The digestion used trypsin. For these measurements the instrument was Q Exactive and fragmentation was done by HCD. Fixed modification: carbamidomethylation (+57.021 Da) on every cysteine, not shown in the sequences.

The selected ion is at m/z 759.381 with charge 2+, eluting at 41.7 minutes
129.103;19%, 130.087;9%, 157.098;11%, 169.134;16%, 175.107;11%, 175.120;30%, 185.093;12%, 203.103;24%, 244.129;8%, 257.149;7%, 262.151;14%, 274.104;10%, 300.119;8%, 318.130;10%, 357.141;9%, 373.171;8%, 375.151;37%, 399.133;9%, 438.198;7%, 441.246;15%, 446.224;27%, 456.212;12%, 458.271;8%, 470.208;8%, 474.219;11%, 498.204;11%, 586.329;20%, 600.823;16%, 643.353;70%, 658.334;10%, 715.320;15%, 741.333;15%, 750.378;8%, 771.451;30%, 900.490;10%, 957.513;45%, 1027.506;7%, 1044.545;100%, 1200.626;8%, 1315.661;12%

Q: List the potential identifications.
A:
#1 TTDGVSGEKGPLNSR (confidence 99%)

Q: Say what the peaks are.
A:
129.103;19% internal GV-CO, 130.087;9% ?, 157.098;11% internal GV, 169.134;16% ?, 175.107;11% a2, 175.120;30% y1, 185.093;12% b2-H2O, 203.103;24% b2, 244.129;8% internal GVS, 257.149;7% ?, 262.151;14% y2, 274.104;10% internal TDG, 300.119;8% b3-H2O, 318.130;10% b3, 357.141;9% b4-H2O, 373.171;8% internal TDGV, 375.151;37% b4, 399.133;9% ?, 438.198;7% ?, 441.246;15% ?, 446.224;27% a5, 456.212;12% b5-H2O, 458.271;8% ?, 470.208;8% ?, 474.219;11% b5, 498.204;11% ?, 586.329;20% y5, 600.823;16% y12 2+, 643.353;70% y6, 658.334;10% y13 2+, 715.320;15% ?, 741.333;15% ?, 750.378;8% precursor-H2O 2+, 771.451;30% y7, 900.490;10% y8, 957.513;45% y9, 1027.506;7% ?, 1044.545;100% y10, 1200.626;8% y12, 1315.661;12% y13